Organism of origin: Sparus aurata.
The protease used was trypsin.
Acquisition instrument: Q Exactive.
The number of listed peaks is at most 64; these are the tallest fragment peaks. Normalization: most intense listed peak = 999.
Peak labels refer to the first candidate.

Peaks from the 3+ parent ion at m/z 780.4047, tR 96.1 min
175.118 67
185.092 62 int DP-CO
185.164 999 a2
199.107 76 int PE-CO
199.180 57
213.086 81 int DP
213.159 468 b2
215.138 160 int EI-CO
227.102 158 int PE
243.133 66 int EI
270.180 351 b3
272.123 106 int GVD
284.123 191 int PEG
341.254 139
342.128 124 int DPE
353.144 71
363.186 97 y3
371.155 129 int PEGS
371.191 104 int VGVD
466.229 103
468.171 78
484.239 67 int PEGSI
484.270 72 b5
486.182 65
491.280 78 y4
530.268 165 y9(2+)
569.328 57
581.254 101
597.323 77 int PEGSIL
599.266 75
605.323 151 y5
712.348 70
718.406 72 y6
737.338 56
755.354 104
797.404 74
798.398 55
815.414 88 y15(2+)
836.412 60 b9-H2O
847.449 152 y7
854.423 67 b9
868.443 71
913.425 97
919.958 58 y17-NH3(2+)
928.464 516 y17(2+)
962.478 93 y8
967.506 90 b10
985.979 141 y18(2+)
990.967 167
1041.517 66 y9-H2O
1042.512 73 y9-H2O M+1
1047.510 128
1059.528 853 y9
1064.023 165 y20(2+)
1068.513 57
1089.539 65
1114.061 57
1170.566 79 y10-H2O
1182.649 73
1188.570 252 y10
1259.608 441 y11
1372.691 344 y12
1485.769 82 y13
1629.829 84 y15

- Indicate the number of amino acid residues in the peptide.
  Its length is 22 residues.

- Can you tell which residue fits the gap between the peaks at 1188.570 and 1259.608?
  The match is alanine (A): gap 71.038, residue mass 71.037.

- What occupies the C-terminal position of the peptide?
  Lysine, symbol K.

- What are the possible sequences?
  IVGVDPEGSILAEPDEINKTDK - 99%